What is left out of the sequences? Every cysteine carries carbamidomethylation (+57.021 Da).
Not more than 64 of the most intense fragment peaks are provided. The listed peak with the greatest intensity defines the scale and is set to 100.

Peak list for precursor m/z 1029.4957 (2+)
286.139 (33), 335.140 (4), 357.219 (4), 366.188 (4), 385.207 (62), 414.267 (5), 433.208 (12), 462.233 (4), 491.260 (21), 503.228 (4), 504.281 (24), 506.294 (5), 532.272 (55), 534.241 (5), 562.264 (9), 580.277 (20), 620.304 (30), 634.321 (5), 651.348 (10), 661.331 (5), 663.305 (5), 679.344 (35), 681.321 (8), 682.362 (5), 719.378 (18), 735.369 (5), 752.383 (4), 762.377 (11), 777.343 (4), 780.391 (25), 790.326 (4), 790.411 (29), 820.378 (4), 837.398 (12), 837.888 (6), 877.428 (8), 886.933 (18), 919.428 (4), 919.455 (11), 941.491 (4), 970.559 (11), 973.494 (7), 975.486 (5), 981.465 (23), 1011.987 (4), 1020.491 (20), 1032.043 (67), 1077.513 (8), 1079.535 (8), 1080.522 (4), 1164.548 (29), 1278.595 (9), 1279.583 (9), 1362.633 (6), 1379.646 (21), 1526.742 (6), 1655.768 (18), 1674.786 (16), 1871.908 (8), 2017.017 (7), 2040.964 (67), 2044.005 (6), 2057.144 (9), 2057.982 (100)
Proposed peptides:
  ADVVFFTNSGTEAVECALK, 0.99
Modified residues: only the fixed ones | Elemental formula: C90H140N22O31S | Precursor mass error: -0.3 ppm | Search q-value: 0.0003 | Protein: Acetylornithine aminotransferase 2 (argD2, Q9A652) | Protein positions: 96-114 | Organism: Caulobacter vibrioides | Specificity: one end was not made by the enzyme
Labelled peaks:
286.139 33 b3
335.140 4 ?
357.219 4 ?
366.188 4 ?
385.207 62 b4
414.267 5 ?
433.208 12 ?
462.233 4 ?
491.260 21 y4
503.228 4 ?
504.281 24 a5
506.294 5 ?
532.272 55 b5
534.241 5 ?
562.264 9 ?
580.277 20 ?
620.304 30 y5
634.321 5 ?
651.348 10 a6
661.331 5 b6-18
663.305 5 ?
679.344 35 b6
681.321 8 y13-18^2+
682.362 5 ?
719.378 18 y6
735.369 5 ?
752.383 4 ?
762.377 11 b7-18
777.343 4 ?
780.391 25 b7
790.326 4 ?
790.411 29 y7
820.378 4 ?
837.398 12 y15^2+
837.888 6 ?
877.428 8 ?
886.933 18 y16^2+
919.428 4 ?
919.455 11 y8
941.491 4 ?
970.559 11 ?
973.494 7 ?
975.486 5 ?
981.465 23 b9
1011.987 4 ?
1020.491 20 y9
1032.043 67 ?
1077.513 8 y10
1079.535 8 ?
1080.522 4 ?
1164.548 29 y11
1278.595 9 y12
1279.583 9 ?
1362.633 6 y13-17
1379.646 21 y13
1526.742 6 y14
1655.768 18 y15-18
1674.786 16 ?
1871.908 8 y17
2017.017 7 ?
2040.964 67 ?
2044.005 6 ?
2057.144 9 ?
2057.982 100 precursor

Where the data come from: In terms of species, the sample is from Caulobacter vibrioides NA1000. Experimental condition: strain: NA1000; material: whole cells. Proteolysis was carried out with trypsin. Acquisition was done on timsTOF Pro.